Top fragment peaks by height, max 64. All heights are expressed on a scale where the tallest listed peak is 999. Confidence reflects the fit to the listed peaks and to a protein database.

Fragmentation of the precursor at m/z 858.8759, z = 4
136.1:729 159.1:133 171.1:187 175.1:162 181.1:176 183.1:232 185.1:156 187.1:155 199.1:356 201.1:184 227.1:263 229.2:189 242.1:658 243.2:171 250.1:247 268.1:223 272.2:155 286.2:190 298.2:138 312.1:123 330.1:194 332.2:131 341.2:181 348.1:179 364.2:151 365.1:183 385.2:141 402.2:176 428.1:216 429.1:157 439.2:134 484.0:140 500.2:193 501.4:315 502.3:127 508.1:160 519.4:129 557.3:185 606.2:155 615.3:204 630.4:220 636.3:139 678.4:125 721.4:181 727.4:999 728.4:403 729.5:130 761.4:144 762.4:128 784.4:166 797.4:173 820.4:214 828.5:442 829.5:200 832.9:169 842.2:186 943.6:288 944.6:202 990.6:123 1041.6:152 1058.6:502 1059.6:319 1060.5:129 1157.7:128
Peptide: unassigned
Precursor neutral mass: 3431.474 Da

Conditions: Sample species: Mus musculus. The mass spectrometer used for acquisition was Orbitrap Fusion Lumos. Low-resolution MS/MS; allow 0.5 m/z on fragment masses.